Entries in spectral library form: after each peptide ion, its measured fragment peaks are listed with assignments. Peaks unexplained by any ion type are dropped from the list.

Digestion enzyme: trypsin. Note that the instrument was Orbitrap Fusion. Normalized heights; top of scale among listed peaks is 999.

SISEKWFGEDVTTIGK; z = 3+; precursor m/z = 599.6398
147.1124 Th / 27 = y1 | 159.0914 Th / 23 = Imm-W | 173.1283 Th / 999 = a2 | 187.1076 Th / 47 = y2-NH3 |
189.0871 Th / 27 = int SE-CO | 201.1232 Th / 168 = b2 | 204.1343 Th / 136 = y2 | 217.0816 Th / 23 = int SE |
317.2179 Th / 47 = y3 | 345.1778 Th / 62 = int SEK | 399.1888 Th / 25 = b4-H2O | 418.2668 Th / 69 = y4 |
519.3146 Th / 152 = y5 | 531.2557 Th / 127 = int SEKW | 618.3823 Th / 57 = y6 | 682.3411 Th / 19 = y12-NH3(2+) |
690.8622 Th / 156 = y12(2+) | 731.3740 Th / 32 = b6 | 733.4088 Th / 107 = y7 | 746.3769 Th / 32 = y13-H2O(2+) |
755.3804 Th / 41 = y13(2+) | 789.8899 Th / 26 = y14-H2O(2+) | 790.3917 Th / 35 = y14-NH3(2+) | 798.8988 Th / 542 = y14(2+) |
862.4443 Th / 32 = y8 | 919.4713 Th / 230 = y9 | 1048.5255 Th / 19 = y10-H2O | 1049.5099 Th / 21 = y10-NH3 |
1066.5383 Th / 248 = y10 | 1179.5308 Th / 55 = b10 | 1252.6189 Th / 172 = y11
Est. probability: 0.99

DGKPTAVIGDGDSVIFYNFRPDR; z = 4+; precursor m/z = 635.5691
173.0544 Th / 25 = b2 | 175.1174 Th / 92 = y1 | 252.1340 Th / 23 = int PTA-H2O | 270.1436 Th / 34 = int PTA |
283.1392 Th / 26 = b3-H2O | 286.1386 Th / 34 = int IGD | 335.1819 Th / 24 = b7(2+) | 341.2163 Th / 23 = int AVIG |
345.1026 Th / 33 = int GDGD | 369.2116 Th / 76 = int PTAV | 387.1976 Th / 37 = y3 | 484.2405 Th / 54 = y7(2+) |
552.2791 Th / 30 = b6-H2O | 557.7744 Th / 187 = y8(2+) | 570.2872 Th / 275 = b6 | 614.3168 Th / 512 = y9(2+) |
624.3073 Th / 25 = y16(3+) | 651.3474 Th / 100 = b7-H2O | 663.8510 Th / 176 = y10(2+) | 669.3562 Th / 716 = b7 |
707.3664 Th / 388 = y11(2+) | 764.8806 Th / 144 = y12(2+) | 782.4412 Th / 93 = b8 | 784.3927 Th / 39 = y13-H2O(2+) |
787.3884 Th / 24 = y6-NH3 | 793.3909 Th / 405 = y13(2+) | 839.4598 Th / 33 = b9 | 841.9020 Th / 28 = y14-H2O(2+) |
842.4015 Th / 35 = y14-H2O(2+) iso1 | 850.9038 Th / 272 = y14(2+) | 870.4180 Th / 164 = y15-H2O(2+) | 879.4159 Th / 999 = y15(2+) |
926.9506 Th / 24 = y16-H2O(2+) | 927.4548 Th / 40 = y16-H2O(2+) iso1 | 935.9584 Th / 166 = y16(2+) | 950.4473 Th / 32 = y7-NH3 |
1097.5189 Th / 37 = y8-NH3 | 1195.5630 Th / 30 = b13-H2O
Est. probability: 0.99

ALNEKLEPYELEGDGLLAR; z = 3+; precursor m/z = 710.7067
157.1328 Th / 166 = a2 | 175.1178 Th / 115 = y1 | 185.1275 Th / 72 = b2 | 215.1382 Th / 90 = int LE-CO |
233.1275 Th / 51 = int PY-CO | 243.1329 Th / 76 = int LE | 246.1551 Th / 85 = y2 | 261.1221 Th / 51 = int PY |
359.2394 Th / 128 = y3 | 390.1650 Th / 139 = int EPY | 428.2126 Th / 46 = b4 | 448.2469 Th / 115 = b8(2+) |
529.3448 Th / 389 = y5 | 594.3015 Th / 121 = b10(2+) | 632.2933 Th / 41 = int PYELE | 644.3727 Th / 134 = y6 |
666.8445 Th / 87 = y12(2+) | 669.3933 Th / 89 = b6 | 701.3929 Th / 999 = y7 | 798.4332 Th / 389 = b7 |
812.4242 Th / 202 = y8-H2O | 830.4348 Th / 682 = y8 | 916.4756 Th / 68 = y16(2+) | 943.5160 Th / 268 = y9 |
973.5008 Th / 69 = y17(2+) | 1058.5435 Th / 145 = b9 | 1072.5552 Th / 126 = y10 | 1187.5902 Th / 336 = b10 |
1300.6824 Th / 56 = b11 | 1332.6603 Th / 52 = y12
Est. probability: 0.99

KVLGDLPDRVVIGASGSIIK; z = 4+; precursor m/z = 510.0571
187.1429 Th / 116 = y3(2+) | 199.1795 Th / 125 = int II-CO | 201.1222 Th / 48 = int SI | 227.1744 Th / 45 = int II |
242.1839 Th / 37 = y2-H2O | 260.1954 Th / 134 = y2 | 286.1376 Th / 60 = int LGD | 293.6808 Th / 76 = y6-H2O(2+) |
302.6862 Th / 103 = y6(2+) | 341.2568 Th / 46 = b3 | 357.7100 Th / 67 = y8-H2O(2+) | 373.2827 Th / 52 = y3 |
460.3118 Th / 81 = y4 | 497.7857 Th / 129 = b9(2+) | 513.3015 Th / 339 = b5 | 517.3327 Th / 324 = y5 |
547.3204 Th / 424 = b10(2+) | 567.3221 Th / 112 = int PDRVV | 588.3463 Th / 45 = b11-NH3(2+) | 596.8555 Th / 999 = b11(2+) |
604.3651 Th / 699 = y6 | 626.3831 Th / 100 = b6 | 653.3972 Th / 149 = b12(2+) | 675.4000 Th / 125 = y7 |
680.4041 Th / 106 = int PDRVVI | 681.9076 Th / 465 = b13(2+) | 697.4109 Th / 162 = y14-H2O(2+) | 706.4155 Th / 370 = y14(2+) |
714.4139 Th / 143 = y8-H2O | 717.4218 Th / 98 = b14(2+) | 732.4234 Th / 580 = y8 | 845.5104 Th / 77 = y9 |
1192.7053 Th / 43 = b11
Est. probability: 0.99